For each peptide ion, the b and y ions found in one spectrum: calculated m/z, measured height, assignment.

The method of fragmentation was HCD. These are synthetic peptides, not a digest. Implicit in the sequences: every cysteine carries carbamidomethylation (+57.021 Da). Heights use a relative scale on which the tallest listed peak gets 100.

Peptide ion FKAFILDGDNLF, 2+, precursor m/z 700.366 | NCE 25
'166.086': 47 [y1]
'276.171': 16 [b2]
'279.170': 29 [y2]
'347.208': 7 [b3]
'393.213': 3 [y3]
'494.276': 13 [b4]
'504.263': 1 [b9²⁺]
'561.285': 24 [b10²⁺]
'565.262': 6 [y5]
'607.360': 37 [b5]
'617.827': 36 [b11²⁺]
'680.289': 11 [y6]
'720.444': 30 [b6]
'793.373': 23 [y7]
'835.471': 22 [b7]
'892.493': 3 [b8]
'906.457': 7 [y8]
'1007.520': 15 [b9]
'1053.525': 2 [y9]
'1121.563': 100 [b10]
'1124.562': 3 [y10]
'1234.647': 33 [b11]
'1252.657': 2 [y11]

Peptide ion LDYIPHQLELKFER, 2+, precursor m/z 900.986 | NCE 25
'175.119': 2 [y1]
'229.118': 2 [b2]
'392.182': 28 [b3]
'451.230': 2 [y3]
'505.266': 5 [b4]
'579.325': 1 [y4]
'600.330': 5 [y9²⁺]
'648.857': 100 [y10²⁺]
'692.409': 3 [y5]
'705.399': 6 [y11²⁺]
'739.377': 2 [b6]
'786.930': 21 [y12²⁺]
'821.452': 3 [y6]
'844.444': 3 [y13²⁺]
'867.436': 2 [b7]
'934.536': 5 [y7]
'1062.594': 6 [y8]
'1109.563': 2 [b9]
'1199.653': 4 [y9]
'1222.647': 1 [b10]
'1296.706': 48 [y10]
'1350.742': 1 [b11]
'1626.853': 1 [b13]

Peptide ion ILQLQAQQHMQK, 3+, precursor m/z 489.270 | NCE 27
'147.113': 21 [y1]
'227.175': 34 [b2]
'275.171': 9 [y2]
'355.234': 17 [b3]
'406.212': 12 [y3]
'435.716': 11 [y7²⁺]
'499.745': 16 [y8²⁺]
'543.271': 15 [y4]
'556.287': 73 [y9²⁺]
'620.317': 100 [y10²⁺]
'671.329': 10 [y5]
'676.859': 78 [y11²⁺]
'799.388': 9 [y6]
'870.425': 27 [y7]
'998.484': 18 [y8]
'1111.568': 10 [y9]

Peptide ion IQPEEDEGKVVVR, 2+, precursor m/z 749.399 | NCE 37
'175.119': 13 [y1]
'242.150': 21 [b2]
'274.187': 5 [y2]
'373.256': 10 [y3]
'451.259': 2 [y8²⁺]
'472.324': 10 [y4]
'515.780': 8 [y9²⁺]
'580.301': 9 [y10²⁺]
'600.419': 5 [y5]
'628.828': 53 [y11²⁺]
'657.441': 25 [y6]
'786.483': 35 [y7]
'901.510': 26 [y8]
'1030.553': 34 [y9]
'1159.595': 19 [y10]
'1256.648': 100 [y11]

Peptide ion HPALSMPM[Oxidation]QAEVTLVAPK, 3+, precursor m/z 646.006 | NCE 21
'147.113': 4 [y1]
'235.119': 11 [b2]
'244.166': 51 [y2]
'314.705': 1 [y6²⁺]
'315.203': 80 [y3]
'364.239': 5 [y7²⁺]
'367.686': 11 [b7²⁺]
'414.271': 24 [y4]
'419.240': 7 [b4]
'428.761': 4 [y8²⁺]
'441.204': 74 [b8²⁺]
'464.279': 12 [y9²⁺]
'505.233': 25 [b9²⁺]
'527.355': 28 [y5]
'540.752': 45 [b10²⁺]
'605.273': 21 [b11²⁺]
'628.403': 84 [y6]
'637.313': 53 [b6]
'650.352': 63 [y12²⁺]
'654.807': 8 [b12²⁺]
'705.331': 5 [b13²⁺]
'727.471': 78 [y7]
'761.873': 4 [b14²⁺]
'811.407': 11 [b15²⁺]
'846.926': 4 [b16²⁺]
'856.514': 93 [y8]
'881.401': 26 [b8]
'927.551': 100 [y9]
'1009.459': 4 [b9]
'1055.609': 12 [y10]

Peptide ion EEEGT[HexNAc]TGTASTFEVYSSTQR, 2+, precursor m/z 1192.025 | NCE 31
'404.225': 9 [y3]
'491.257': 25 [y4]
'578.289': 77 [y5]
'741.353': 100 [y6]
'840.421': 36 [y7]
'969.464': 45 [y8]
'1116.532': 45 [y9]
'1217.580': 44 [y10]
'1304.612': 93 [y11]
'1375.649': 54 [y12]
'1476.697': 28 [y13]
'1533.718': 57 [y14]
'1634.766': 30 [y15]

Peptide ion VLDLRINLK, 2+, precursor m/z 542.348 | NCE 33
'147.113': 100 [y1]
'213.160': 23 [b2]
'244.166': 5 [y4²⁺]
'260.197': 34 [y2]
'328.187': 12 [b3]
'374.240': 8 [y3]
'378.758': 48 [y6²⁺]
'436.272': 5 [y7²⁺]
'487.324': 9 [y4]
'492.814': 27 [y8²⁺]

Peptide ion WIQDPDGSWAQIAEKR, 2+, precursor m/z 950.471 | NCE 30
'175.119': 19 [y1]
'300.171': 33 [b2]
'303.214': 15 [y2]
'428.229': 10 [b3]
'432.257': 5 [y3]
'501.280': 11 [y8²⁺]
'503.294': 25 [y4]
'543.256': 19 [b4]
'573.307': 9 [y10²⁺]
'616.378': 10 [y5]
'679.347': 72 [y12²⁺]
'736.860': 8 [y13²⁺]
'744.436': 10 [y6]
'800.889': 29 [y14²⁺]
'815.473': 14 [y7]
'857.431': 14 [y15²⁺]
'899.389': 4 [b8]
'1001.553': 19 [y8]
'1088.585': 10 [y9]
'1145.606': 33 [y10]
'1260.633': 6 [y11]
'1357.686': 100 [y12]
'1472.713': 29 [y13]
'1600.771': 12 [y14]

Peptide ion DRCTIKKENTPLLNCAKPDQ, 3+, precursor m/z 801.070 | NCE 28
'147.076': 29 [y1]
'244.129': 100 [y4²⁺]
'262.103': 3 [y2]
'359.156': 38 [y3]
'487.251': 9 [y4]
'516.269': 3 [b8²⁺]
'573.290': 6 [b9²⁺]
'578.295': 9 [y10²⁺]
'623.814': 32 [b10²⁺]
'646.298': 9 [b5]
'718.319': 3 [y6]
'728.882': 9 [b12²⁺]
'774.393': 9 [b6]
'785.424': 15 [b13²⁺]
'832.362': 6 [y7]
'842.446': 6 [b14²⁺]
'922.461': 3 [b15²⁺]
'945.446': 6 [y8]
'957.980': 12 [b16²⁺]
'1022.027': 21 [b17²⁺]
'1155.583': 12 [y10]

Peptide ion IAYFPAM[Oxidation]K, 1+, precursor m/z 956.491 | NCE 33
'147.113': 1 [y1]
'185.128': 14 [b2]
'294.148': 23 [y2]
'348.192': 36 [b3]
'365.185': 7 [y3]
'462.238': 100 [y4]
'495.260': 5 [b4]
'592.313': 5 [b5]
'609.307': 14 [y5]
'663.350': 3 [b6]
'772.370': 7 [y6]

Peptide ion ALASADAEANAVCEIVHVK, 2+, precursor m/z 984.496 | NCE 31
'147.113': 26 [y1]
'185.128': 90 [b2]
'246.181': 19 [y2]
'256.166': 48 [b3]
'343.198': 26 [b4]
'383.240': 100 [y3]
'414.235': 13 [b5]
'482.309': 49 [y4]
'529.262': 30 [b6]
'595.393': 22 [y5]
'600.299': 20 [b7]
'724.435': 19 [y6]
'800.378': 14 [b9]
'856.917': 20 [y16²⁺]
'884.466': 79 [y7]
'892.436': 21 [y17²⁺]
'983.534': 57 [y8]
'1054.571': 44 [y9]
'1168.614': 75 [y10]
'1239.651': 85 [y11]
'1368.694': 67 [y12]
'1439.731': 38 [y13]
'1554.758': 51 [y14]
'1625.795': 19 [y15]
'1712.827': 19 [y16]
'1783.864': 11 [y17]

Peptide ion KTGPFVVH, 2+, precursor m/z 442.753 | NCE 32
'156.077': 100 [y1]
'230.150': 4 [b2]
'255.145': 40 [y2]
'287.171': 1 [b3]
'299.671': 5 [y5²⁺]
'354.214': 9 [y3]
'501.282': 7 [y4]
'531.293': 5 [b5]
'598.335': 7 [y5]
'630.361': 12 [b6]
'655.356': 23 [y6]
'729.429': 7 [b7]
'756.404': 24 [y7]

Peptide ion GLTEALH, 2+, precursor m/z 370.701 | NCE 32
'156.077': 100 [y1]
'171.113': 10 [b2]
'269.161': 17 [y2]
'272.160': 1 [b3]
'285.648': 1 [y5²⁺]
'340.198': 17 [y3]
'469.241': 10 [y4]
'570.288': 15 [y5]